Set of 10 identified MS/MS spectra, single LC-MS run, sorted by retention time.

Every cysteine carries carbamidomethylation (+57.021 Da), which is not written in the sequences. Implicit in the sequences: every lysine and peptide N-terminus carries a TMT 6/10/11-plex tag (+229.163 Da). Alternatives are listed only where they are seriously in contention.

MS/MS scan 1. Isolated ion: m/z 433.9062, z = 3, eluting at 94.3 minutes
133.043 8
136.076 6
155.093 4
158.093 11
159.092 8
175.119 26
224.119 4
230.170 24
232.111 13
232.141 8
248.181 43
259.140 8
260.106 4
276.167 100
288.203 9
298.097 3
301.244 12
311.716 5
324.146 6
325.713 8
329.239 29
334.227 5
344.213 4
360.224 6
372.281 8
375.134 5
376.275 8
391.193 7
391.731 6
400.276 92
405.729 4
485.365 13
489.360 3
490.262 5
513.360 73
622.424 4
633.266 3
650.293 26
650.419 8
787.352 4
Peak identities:
y1+ 175.12
y2+ 276.17
y3+ 391.19
y4+ 490.26
y5+ 650.29
y6+ 787.35
b1+ 329.24
b2+ 400.28
b3+ 513.36
b4+ 650.42
b4++ 325.71
b5++ 405.73
y1-NH3+ 158.09
y2-NH3+ 259.14
y5-NH3+ 633.27
a1+ 301.24
a2+ 372.28
a3+ 485.37
a4+ 622.42
internal CV-CO 232.11
internal CV 260.11
internal HC 298.10
internal CVD 375.13
imm. C(cam) 133.04
tag ion 230.17
Best hit: VALHCVDTR (0.99)
Modifications: only the fixed ones; Elemental formula: C52[13C]4H95N16[15N]O16S; Calculated mass: 1298.6968 Da; Share of listed intensity explained: 80%; Bonds covered: 8 of 8; Measured neutral mass: 1298.697 Da

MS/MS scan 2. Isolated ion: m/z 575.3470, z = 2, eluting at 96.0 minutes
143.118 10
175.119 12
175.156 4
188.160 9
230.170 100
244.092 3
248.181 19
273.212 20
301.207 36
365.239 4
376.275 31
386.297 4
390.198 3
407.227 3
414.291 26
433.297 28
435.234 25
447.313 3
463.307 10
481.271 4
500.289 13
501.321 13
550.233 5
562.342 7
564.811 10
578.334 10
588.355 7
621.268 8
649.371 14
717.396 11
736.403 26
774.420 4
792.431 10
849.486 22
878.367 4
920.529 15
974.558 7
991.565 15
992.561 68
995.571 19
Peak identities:
y1+ 376.28
y2+ 433.30
y3+ 562.34
y4+ 649.37
y5+ 736.40
y6+ 849.49
b1+ 301.21
b2+ 414.29
b3+ 501.32
b4+ 588.36
b5+ 717.40
b6+ 774.42
a1+ 273.21
a2+ 386.30
tag ion 230.17
Best hit: ALSSEGK (0.90)
Modifications: only the fixed ones; Elemental formula: C44[13C]8H90N10[15N]2O16; Calculated mass: 1148.6807 Da; Share of listed intensity explained: 54%; Bonds covered: 6 of 6; Measured neutral mass: 1148.679 Da

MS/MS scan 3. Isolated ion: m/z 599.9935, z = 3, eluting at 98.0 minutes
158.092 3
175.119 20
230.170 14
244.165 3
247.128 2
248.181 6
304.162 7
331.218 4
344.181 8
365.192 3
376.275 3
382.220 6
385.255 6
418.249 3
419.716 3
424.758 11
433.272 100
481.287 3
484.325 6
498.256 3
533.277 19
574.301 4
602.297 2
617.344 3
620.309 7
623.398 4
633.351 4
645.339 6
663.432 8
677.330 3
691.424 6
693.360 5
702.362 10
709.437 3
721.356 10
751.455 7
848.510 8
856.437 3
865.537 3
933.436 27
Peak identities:
y1+ 175.12
y3+ 385.26
y4+ 484.33
y7+ 865.54
y7++ 433.27
y11++ 633.35
b1+ 331.22
b2+ 418.25
b3+ 533.28
b4+ 620.31
b5+ 721.36
b7+ 933.44
y1-NH3+ 158.09
y5-NH3+ 623.40
y6-NH3+ 751.46
y7-NH3+ 848.51
y7-NH3++ 424.76
b4-H2O+ 602.30
a5+ 693.36
internal PQR 382.22
internal PQRV 481.29
internal PQRVPL 691.42
tag ion 230.17
Best hit: TSDSTPDPQRVPLR (0.99)
Modifications: only the fixed ones; Elemental formula: C73[13C]4H129N22[15N]O26; Calculated mass: 1796.9584 Da; Share of listed intensity explained: 78%; Bonds covered: 9 of 13; Measured neutral mass: 1796.959 Da

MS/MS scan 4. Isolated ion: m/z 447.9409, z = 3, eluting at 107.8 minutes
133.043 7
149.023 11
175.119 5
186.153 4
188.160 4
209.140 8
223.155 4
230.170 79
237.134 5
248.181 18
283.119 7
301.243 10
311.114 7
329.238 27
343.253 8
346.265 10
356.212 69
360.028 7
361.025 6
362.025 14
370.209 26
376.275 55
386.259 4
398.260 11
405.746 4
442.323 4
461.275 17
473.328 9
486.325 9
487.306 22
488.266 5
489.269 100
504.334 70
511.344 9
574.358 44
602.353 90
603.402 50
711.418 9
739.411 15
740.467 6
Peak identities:
y1+ 376.28
y2+ 504.33
y3+ 603.40
y4+ 740.47
b1+ 329.24
b2+ 489.27
b3+ 602.35
b4+ 739.41
b4++ 370.21
y2-H2O+ 486.33
y2-NH3+ 487.31
a1+ 301.24
a2+ 461.28
a3+ 574.36
a4+ 711.42
internal HV-CO 209.14
internal HV 237.13
imm. C(cam) 133.04
tag ion 230.17
Best hit: VCLHVQK (0.99)
Modifications: only the fixed ones; Elemental formula: C54[13C]8H106N14[15N]2O14S; Calculated mass: 1340.8004 Da; Share of listed intensity explained: 75%; Bonds covered: 6 of 6; Measured neutral mass: 1340.801 Da

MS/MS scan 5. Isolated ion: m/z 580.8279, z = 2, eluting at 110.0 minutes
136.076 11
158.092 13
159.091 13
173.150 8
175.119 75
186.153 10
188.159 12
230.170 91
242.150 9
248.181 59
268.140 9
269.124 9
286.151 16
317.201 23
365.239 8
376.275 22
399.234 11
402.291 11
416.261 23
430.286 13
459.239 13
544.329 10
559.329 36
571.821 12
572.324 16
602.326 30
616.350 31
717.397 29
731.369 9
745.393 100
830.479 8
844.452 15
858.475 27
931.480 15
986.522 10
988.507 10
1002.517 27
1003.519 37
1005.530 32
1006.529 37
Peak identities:
y1+ 175.12
y3+ 416.26
y5+ 602.33
y6+ 731.37
y7+ 844.45
b1+ 317.20
b2+ 430.29
b3+ 559.33
b4+ 616.35
b5+ 745.39
b6+ 858.48
y1-NH3+ 158.09
y2-NH3+ 286.15
y3-NH3+ 399.23
a2+ 402.29
a5+ 717.40
a6+ 830.48
precursor-H2O++ 571.82
internal LQ 242.15
tag ion 230.17
precursor-H2O++ M+1 572.32
Best hit: SLEGELQR (0.99)
Modifications: only the fixed ones; Elemental formula: C46[13C]4H86N13[15N]O17; Calculated mass: 1159.6400 Da; Share of listed intensity explained: 63%; Bonds covered: 7 of 7; Measured neutral mass: 1159.641 Da

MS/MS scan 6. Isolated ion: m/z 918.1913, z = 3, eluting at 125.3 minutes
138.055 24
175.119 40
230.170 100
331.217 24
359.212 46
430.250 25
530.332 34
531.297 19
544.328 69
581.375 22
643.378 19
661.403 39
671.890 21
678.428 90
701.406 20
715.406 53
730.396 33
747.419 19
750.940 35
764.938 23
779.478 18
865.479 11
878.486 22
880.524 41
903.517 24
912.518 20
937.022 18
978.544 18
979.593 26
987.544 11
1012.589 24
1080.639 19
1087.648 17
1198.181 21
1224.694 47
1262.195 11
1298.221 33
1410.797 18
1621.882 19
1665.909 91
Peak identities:
y1+ 175.12
y5+ 581.38
y6+ 678.43
y7+ 779.48
y8+ 880.52
y9+ 979.59
y10+ 1080.64
y12+ 1224.69
y14+ 1410.80
y17+ 1665.91
b1+ 359.21
b2+ 430.25
b3+ 531.30
b5+ 730.40
b6+ 1087.65
b6++ 544.33
b8++ 643.38
b9++ 671.89
b10++ 715.41
b11++ 764.94
b15++ 937.02
b16++ 987.54
y6-NH3+ 661.40
b14-H2O++ 878.49
b16-H2O++ 978.54
a1+ 331.22
precursor-NH3+++ 912.52
tag ion 230.17
Best hit: EATAQKPTGSVGSTVTTPPPLVR (0.99)
Modifications: only the fixed ones; Elemental formula: C115[13C]8H208N30[15N]2O38; Calculated mass: 2751.5536 Da; Share of listed intensity explained: 78%; Bonds covered: 16 of 22; Measured neutral mass: 2751.552 Da

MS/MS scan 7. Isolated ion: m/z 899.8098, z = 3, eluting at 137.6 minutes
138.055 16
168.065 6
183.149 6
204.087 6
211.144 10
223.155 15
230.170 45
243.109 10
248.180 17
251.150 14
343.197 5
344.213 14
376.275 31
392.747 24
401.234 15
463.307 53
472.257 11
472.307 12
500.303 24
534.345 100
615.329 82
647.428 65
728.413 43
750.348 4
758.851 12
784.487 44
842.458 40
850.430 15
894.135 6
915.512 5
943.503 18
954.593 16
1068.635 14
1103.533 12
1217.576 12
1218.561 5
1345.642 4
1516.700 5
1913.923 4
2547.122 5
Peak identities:
y1+ 376.28
y2+ 463.31
y3+ 534.35
y4+ 647.43
y5+ 784.49
y5++ 392.75
y7+ 954.59
y8+ 1068.64
b1+ 344.21
b2+ 401.23
b3+ 500.30
b4+ 615.33
b5+ 728.41
b6+ 842.46
b7+ 943.50
b8+ 1103.53
b9+ 1217.58
b10+ 1345.64
b12+ 1516.70
b16+ 1913.92
y2-H2O++ 223.16
a3+ 472.31
a7+ 915.51
precursor-NH3+++ 894.14
internal NQ 243.11
internal LH 251.15
tag ion 230.17
Best hit: NGVDINTCNQNGLNGLHLASK (0.99)
Modifications: only the fixed ones; Elemental formula: C107[13C]8H191N33[15N]2O37S; Calculated mass: 2696.4070 Da; Share of listed intensity explained: 86%; Bonds covered: 18 of 20; Measured neutral mass: 2696.408 Da

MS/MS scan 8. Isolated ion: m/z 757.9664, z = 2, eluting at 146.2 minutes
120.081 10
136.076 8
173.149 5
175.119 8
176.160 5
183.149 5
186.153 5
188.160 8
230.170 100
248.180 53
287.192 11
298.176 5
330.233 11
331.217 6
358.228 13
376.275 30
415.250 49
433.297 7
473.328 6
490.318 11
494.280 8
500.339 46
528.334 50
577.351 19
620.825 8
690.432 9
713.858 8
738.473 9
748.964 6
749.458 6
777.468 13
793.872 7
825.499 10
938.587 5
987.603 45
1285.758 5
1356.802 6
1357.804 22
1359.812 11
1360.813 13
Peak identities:
y1+ 376.28
y2+ 490.32
y3+ 577.35
y4+ 690.43
y5+ 777.47
y7+ 987.60
b1+ 287.19
b2+ 358.23
b3+ 415.25
b4+ 528.33
b6+ 738.47
b7+ 825.50
b8+ 938.59
a2+ 330.23
a4+ 500.34
precursor-H2O++ 748.96
precursor-NH3++ 749.46
internal PLS 298.18
tag ion 230.17
Best hit: GAGLPLSLSNK (0.99)
Modifications: only the fixed ones; Elemental formula: C62[13C]8H121N15[15N]2O19; Calculated mass: 1513.9234 Da; Share of listed intensity explained: 68%; Bonds covered: 9 of 10; Measured neutral mass: 1513.918 Da

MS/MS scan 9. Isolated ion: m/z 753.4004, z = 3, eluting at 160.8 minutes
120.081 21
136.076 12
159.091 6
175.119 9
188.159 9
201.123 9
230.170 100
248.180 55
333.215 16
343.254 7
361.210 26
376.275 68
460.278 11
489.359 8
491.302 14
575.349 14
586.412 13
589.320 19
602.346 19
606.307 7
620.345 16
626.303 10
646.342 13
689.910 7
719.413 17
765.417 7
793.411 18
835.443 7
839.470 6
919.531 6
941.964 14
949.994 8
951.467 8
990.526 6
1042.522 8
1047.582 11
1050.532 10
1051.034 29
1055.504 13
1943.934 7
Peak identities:
y1+ 376.28
y2+ 491.30
y3+ 620.35
y4+ 719.41
y6+ 919.53
y8+ 1047.58
y9++ 602.35
y13++ 835.44
b1+ 361.21
b2+ 460.28
b3+ 589.32
b4+ 646.34
b5+ 793.41
b7+ 1055.50
b8++ 606.31
b15++ 941.96
b9-NH3++ 626.30
a1+ 333.22
a5+ 765.42
internal SI 201.12
imm. F 120.08
tag ion 230.17
Best hit: MVEGFFDRGASIVEDK (0.99)
Modifications: only the fixed ones; Elemental formula: C95[13C]8H162N22[15N]2O30S; Calculated mass: 2257.1818 Da; Share of listed intensity explained: 67%; Bonds covered: 12 of 15; Measured neutral mass: 2257.179 Da

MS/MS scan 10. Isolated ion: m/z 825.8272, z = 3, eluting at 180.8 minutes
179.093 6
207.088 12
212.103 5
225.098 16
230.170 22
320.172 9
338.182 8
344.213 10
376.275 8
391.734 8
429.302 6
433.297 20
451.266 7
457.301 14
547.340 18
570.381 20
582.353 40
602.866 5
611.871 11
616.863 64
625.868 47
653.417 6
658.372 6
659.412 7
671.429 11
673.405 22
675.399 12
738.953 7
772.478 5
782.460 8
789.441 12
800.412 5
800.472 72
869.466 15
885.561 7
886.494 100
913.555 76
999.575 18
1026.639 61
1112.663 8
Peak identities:
y1+ 376.28
y2+ 433.30
y3+ 547.34
y4+ 675.40
y5+ 789.44
y6+ 886.49
y7+ 999.58
y8+ 1112.66
b1+ 344.21
b2+ 457.30
b3+ 570.38
b4+ 671.43
b5+ 800.47
b6+ 913.56
b7+ 1026.64
b8++ 582.35
b9++ 625.87
b11++ 738.95
y4-NH3+ 658.37
y6-NH3+ 869.47
b4-H2O+ 653.42
b5-H2O+ 782.46
b9-H2O++ 616.86
b10-H2O++ 673.41
a2+ 429.30
a5+ 772.48
a6+ 885.56
internal HS-H2O 207.09
internal PN 212.10
internal HS 225.10
internal IHS-H2O 320.17
internal IHS 338.18
internal IIHS 451.27
tag ion 230.17
Best hit: NIITEIIHSILLPNQNGK (0.99)
Modifications: only the fixed ones; Elemental formula: C106[13C]8H193N27[15N]2O31; Calculated mass: 2474.4626 Da; Share of listed intensity explained: 95%; Bonds covered: 17 of 17; Measured neutral mass: 2474.460 Da

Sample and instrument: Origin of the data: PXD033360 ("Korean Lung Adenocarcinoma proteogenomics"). In terms of species, the sample is from Homo sapiens. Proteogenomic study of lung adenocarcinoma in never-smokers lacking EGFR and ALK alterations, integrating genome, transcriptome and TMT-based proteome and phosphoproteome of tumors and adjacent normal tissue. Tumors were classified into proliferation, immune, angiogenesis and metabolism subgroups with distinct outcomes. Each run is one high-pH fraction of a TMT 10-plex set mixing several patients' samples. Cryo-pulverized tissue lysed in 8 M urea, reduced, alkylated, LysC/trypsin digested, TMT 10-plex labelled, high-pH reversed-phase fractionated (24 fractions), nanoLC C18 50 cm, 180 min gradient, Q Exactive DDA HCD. Conditions of this sample: material: lung tissue; clinical group: never-smoker lung adenocarcinoma without EGFR or ALK alteration; extract: tryptic peptides, high-pH reversed-phase fraction, global proteome; fraction: 21. The protein sample was treated with trypsin for digestion. The mass spectrometer used was Q Exactive, with HCD as the fragmentation method.